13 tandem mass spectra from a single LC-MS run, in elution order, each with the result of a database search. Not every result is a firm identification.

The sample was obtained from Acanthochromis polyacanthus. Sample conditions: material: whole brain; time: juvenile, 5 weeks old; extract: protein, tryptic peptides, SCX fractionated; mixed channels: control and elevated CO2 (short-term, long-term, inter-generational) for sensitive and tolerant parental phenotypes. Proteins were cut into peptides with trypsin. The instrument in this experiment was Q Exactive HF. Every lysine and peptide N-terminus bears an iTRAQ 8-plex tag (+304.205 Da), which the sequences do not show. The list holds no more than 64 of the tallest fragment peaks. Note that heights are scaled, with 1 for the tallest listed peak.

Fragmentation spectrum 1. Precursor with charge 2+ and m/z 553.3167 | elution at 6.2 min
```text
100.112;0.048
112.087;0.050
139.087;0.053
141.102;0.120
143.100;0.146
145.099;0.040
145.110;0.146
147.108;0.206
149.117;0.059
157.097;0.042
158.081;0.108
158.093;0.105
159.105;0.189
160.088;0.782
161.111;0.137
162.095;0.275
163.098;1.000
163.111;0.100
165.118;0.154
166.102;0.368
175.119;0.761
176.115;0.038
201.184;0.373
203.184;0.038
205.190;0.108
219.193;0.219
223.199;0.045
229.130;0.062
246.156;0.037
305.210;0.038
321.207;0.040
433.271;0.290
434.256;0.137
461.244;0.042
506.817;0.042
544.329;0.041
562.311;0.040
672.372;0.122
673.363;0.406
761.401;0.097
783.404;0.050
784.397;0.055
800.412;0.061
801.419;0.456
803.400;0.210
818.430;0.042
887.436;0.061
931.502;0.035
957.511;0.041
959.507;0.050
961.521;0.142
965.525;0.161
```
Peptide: EQQAVAR [25%]; alternatively QELNAAR [25%]; alternatively something unlisted [50%]
Fragment assignments (best match):
112.09: immonium R-NH3
158.09: y1-NH3
175.12: y1
229.13: y2-NH3
246.16: y2
305.21: whole tag
434.26: b1
544.33: y5
562.31: b2
672.37: y6
761.40: b4
931.50: b6

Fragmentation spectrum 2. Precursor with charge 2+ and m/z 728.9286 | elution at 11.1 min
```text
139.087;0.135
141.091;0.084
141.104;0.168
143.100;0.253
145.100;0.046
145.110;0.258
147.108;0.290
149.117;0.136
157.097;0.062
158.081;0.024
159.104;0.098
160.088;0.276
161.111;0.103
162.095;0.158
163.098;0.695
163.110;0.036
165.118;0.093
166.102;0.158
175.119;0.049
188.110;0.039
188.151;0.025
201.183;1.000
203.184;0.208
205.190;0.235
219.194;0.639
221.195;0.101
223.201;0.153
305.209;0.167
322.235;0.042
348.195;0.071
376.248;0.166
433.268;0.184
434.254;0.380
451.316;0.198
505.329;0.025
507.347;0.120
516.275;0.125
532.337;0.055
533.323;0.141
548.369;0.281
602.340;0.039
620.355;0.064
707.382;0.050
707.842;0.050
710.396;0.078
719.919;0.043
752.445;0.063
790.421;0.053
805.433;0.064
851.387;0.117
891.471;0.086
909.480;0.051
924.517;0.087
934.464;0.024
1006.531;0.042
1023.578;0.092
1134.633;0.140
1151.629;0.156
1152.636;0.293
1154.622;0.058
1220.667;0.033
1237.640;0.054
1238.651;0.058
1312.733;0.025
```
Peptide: none found

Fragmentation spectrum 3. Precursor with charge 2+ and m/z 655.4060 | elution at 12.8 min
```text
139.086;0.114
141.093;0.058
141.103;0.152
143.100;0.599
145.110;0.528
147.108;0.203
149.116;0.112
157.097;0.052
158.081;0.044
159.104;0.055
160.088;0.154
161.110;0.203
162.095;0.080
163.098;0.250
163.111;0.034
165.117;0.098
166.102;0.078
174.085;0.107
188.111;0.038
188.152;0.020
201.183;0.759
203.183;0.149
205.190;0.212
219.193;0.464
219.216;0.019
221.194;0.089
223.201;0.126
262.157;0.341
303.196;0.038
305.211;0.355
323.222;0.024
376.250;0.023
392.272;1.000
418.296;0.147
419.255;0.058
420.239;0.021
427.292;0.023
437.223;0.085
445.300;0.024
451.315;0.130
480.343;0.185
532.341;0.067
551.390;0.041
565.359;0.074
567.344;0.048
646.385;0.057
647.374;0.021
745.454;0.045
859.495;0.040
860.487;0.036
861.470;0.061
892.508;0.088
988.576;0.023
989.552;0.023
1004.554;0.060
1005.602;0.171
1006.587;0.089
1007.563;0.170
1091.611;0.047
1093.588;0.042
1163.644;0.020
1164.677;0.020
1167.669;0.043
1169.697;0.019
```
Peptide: unknown

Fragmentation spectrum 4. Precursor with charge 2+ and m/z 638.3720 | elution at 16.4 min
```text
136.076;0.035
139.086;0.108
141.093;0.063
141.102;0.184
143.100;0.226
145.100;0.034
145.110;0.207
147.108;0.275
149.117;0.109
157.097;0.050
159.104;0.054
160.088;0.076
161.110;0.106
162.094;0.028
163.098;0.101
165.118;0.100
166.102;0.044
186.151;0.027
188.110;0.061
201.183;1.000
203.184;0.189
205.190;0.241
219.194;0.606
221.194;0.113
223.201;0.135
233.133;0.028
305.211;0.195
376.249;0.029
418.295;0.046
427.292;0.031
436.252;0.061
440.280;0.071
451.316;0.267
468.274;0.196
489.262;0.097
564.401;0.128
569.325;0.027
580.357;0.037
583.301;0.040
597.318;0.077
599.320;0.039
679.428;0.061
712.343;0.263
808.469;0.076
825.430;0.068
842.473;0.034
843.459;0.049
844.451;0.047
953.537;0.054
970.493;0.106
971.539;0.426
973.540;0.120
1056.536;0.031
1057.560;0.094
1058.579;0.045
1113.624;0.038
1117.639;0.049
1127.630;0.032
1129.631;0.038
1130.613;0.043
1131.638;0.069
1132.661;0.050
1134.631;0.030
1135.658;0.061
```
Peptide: none found

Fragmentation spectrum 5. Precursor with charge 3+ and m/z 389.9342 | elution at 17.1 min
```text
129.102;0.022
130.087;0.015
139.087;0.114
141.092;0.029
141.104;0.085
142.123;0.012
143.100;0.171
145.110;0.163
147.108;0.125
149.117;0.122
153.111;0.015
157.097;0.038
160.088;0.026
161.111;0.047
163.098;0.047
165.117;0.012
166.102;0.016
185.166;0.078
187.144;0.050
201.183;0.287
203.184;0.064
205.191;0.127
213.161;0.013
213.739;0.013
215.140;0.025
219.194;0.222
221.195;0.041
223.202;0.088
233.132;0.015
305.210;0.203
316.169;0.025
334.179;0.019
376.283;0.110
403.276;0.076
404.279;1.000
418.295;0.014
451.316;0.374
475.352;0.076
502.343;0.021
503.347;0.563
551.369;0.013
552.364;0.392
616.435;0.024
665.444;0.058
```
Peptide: unassigned

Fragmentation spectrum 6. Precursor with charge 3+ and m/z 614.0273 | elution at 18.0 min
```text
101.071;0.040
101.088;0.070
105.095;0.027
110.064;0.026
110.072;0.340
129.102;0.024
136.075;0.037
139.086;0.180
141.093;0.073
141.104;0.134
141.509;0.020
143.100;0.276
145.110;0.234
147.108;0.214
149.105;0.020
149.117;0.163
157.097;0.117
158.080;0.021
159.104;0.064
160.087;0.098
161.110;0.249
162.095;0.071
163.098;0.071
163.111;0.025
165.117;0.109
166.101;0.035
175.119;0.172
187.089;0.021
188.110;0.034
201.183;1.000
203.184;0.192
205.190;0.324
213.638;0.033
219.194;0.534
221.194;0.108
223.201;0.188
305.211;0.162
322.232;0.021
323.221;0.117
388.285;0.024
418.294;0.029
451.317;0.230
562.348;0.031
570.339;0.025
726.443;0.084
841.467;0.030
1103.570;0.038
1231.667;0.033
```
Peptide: KFDDFQK [80%]; alternatively something unlisted [20%]
Fragment assignments:
101.07: immonium Q
305.21: whole tag
451.32: y1
562.35: y2-NH3
726.44: y3
841.47: y4
1103.57: y6

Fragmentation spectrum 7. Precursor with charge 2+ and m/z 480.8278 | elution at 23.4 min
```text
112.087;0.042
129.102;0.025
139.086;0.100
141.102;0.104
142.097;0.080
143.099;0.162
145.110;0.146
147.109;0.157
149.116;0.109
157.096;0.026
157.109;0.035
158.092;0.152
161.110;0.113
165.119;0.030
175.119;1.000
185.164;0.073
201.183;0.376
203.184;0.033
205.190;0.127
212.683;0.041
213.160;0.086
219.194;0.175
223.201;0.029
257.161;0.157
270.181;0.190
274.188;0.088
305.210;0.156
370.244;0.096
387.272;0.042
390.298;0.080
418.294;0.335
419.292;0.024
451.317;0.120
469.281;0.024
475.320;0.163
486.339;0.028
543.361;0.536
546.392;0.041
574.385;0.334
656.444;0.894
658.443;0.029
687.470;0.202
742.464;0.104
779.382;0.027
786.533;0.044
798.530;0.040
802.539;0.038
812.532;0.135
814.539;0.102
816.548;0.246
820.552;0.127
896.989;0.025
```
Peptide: no peptide assigned

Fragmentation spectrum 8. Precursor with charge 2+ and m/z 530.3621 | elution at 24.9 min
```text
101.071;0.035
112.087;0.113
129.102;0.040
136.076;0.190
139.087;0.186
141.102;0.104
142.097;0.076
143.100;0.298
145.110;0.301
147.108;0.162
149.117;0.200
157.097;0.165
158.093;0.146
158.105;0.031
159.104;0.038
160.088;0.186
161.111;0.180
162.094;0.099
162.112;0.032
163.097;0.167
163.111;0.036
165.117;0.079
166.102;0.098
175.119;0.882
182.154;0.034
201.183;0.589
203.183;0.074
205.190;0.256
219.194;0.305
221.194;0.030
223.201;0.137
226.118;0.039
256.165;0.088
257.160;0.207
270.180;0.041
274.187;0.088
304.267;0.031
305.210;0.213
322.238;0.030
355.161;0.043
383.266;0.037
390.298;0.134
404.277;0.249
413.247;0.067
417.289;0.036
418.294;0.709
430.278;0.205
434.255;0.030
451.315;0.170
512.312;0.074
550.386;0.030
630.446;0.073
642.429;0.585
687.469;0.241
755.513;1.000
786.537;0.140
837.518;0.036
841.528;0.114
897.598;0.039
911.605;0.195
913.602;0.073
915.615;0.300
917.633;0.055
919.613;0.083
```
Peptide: not identified

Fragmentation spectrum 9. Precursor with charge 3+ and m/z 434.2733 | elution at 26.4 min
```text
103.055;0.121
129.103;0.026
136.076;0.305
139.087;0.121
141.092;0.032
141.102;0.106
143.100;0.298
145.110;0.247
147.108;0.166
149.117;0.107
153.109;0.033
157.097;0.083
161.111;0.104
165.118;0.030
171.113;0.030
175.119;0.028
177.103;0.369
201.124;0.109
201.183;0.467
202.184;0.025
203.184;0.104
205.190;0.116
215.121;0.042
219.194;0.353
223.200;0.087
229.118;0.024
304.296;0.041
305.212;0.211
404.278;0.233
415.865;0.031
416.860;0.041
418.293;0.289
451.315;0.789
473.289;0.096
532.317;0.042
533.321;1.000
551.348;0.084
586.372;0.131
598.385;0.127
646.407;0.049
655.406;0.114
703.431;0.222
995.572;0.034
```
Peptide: none found

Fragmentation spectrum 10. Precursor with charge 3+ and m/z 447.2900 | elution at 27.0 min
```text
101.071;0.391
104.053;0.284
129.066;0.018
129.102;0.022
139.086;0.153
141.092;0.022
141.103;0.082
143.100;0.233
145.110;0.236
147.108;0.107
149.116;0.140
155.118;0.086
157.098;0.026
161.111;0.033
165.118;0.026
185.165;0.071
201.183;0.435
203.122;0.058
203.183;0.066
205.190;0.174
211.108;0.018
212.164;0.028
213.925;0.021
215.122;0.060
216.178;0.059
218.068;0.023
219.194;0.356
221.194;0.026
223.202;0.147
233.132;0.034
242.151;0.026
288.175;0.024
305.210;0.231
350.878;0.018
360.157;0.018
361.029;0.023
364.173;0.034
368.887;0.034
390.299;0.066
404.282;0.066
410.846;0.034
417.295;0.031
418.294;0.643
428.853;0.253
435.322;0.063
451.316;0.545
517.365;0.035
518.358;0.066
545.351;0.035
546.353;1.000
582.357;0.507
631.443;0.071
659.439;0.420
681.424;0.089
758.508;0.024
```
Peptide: no reliable match

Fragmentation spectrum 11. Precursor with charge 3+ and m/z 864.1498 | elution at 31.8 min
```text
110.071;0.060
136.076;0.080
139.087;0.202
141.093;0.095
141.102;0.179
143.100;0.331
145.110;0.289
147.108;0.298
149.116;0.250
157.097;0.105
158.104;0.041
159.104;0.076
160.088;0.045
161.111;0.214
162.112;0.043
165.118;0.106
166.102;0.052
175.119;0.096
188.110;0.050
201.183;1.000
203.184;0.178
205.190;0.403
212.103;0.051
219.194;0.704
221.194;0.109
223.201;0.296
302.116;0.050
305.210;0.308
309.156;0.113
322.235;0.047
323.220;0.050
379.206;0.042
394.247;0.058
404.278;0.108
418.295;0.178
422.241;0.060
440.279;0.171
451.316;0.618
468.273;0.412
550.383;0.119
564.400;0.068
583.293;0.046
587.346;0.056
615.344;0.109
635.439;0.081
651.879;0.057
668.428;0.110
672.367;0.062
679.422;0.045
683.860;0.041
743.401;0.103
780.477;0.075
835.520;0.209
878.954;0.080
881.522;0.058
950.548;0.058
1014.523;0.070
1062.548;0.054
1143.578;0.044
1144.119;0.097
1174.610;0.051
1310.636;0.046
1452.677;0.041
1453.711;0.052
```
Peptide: no reliable match

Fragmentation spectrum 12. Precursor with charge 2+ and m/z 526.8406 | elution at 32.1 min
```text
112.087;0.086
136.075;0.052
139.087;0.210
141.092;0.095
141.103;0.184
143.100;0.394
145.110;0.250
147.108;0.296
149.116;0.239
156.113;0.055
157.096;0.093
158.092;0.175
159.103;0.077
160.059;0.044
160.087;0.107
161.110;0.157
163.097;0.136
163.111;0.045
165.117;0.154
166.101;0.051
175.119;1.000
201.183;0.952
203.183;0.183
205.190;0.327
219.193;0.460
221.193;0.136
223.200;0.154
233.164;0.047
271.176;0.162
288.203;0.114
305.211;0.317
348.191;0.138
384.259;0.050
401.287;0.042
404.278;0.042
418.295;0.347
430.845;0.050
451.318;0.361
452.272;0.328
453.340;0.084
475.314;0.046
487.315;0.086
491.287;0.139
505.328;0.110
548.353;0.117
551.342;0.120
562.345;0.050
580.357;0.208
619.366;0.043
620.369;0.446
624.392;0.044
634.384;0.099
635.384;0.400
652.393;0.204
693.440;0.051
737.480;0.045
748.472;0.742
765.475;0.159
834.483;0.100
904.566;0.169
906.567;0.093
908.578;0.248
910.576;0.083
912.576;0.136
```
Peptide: unassigned

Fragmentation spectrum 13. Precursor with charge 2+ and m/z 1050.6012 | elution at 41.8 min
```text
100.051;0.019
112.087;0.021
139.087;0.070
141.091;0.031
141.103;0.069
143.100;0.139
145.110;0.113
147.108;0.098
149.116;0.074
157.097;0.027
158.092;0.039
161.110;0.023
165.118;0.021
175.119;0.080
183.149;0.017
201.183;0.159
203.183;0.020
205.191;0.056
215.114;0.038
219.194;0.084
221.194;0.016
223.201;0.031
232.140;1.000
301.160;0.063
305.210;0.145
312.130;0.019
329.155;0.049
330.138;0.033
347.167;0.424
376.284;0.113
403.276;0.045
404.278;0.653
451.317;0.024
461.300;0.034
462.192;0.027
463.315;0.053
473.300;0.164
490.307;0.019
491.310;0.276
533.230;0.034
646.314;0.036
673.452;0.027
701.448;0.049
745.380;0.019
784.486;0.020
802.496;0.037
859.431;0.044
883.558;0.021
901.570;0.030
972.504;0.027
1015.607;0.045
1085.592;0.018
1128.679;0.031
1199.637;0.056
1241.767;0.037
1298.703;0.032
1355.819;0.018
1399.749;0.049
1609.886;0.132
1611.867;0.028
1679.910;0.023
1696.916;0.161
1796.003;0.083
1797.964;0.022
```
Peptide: no reliable match